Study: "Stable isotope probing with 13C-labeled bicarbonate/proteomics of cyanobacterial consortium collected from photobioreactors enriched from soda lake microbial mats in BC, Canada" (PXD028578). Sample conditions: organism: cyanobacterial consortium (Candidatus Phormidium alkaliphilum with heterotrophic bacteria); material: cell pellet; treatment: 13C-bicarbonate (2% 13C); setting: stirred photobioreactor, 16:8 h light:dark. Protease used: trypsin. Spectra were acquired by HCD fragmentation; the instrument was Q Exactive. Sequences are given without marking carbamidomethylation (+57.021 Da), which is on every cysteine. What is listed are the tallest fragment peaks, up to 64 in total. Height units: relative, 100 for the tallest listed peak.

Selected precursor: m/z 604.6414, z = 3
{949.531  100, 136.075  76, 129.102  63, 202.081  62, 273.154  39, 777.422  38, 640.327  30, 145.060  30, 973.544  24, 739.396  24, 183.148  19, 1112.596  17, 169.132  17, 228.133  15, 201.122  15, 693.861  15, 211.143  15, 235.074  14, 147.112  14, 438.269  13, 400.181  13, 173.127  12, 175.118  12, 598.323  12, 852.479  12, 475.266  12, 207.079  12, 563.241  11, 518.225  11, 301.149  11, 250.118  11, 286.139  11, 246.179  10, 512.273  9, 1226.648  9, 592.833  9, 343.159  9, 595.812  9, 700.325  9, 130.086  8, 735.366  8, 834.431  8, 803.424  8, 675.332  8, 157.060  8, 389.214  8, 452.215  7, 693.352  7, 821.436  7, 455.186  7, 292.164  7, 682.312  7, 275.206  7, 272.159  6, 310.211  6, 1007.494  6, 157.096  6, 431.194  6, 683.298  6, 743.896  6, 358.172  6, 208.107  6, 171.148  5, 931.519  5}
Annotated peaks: 147.112 [y1 +K]; 275.206 [y2 +K]; 438.269 [y3 +Y]; 640.327 [y5 +SD]; 739.396 [y6 +V]; 852.479 [y7 +L]; 949.531 [y8 +P]; 475.266 [y8 2+]; 1112.596 [y9 +Y]; 834.431 [y15 2+]; 145.060 [b2 +SG]; 202.081 [b3 +G]; 301.149 [b4 +V]; 358.172 [b5 +G]; 700.325 [b8 +DLN]; 129.102 [y1-H2O]; 130.086 [y1-NH3]; 931.519 [y8-H2O]; 455.186 [b6-H2O]; 682.312 [b8-H2O]; 683.298 [b8-NH3]; 273.154 [a4]; 157.096 [internal GV]; 183.148 [internal PL-CO]; 211.143 [internal PL]; 228.133 [internal LN]; 286.139 [internal GDL]; 292.164 [internal YK]; 310.211 [internal PLV]; 343.159 [internal DLN]; 400.181 [internal GDLN]; 512.273 [internal PLVSD]; 675.332 [internal PLVSDY]; 136.075 [imm. Y]
Best candidate: SGGVGDLNYPLVSDYKK, probability 99%
Chemical formula: C81H126N20O27 | Theoretical neutral mass: 1810.9101 Da | Bond coverage: 12 of 16 | Neutral mass: 1810.902 Da | Residues whose order the peaks leave open: S1-G2, D6-N8, S13-D14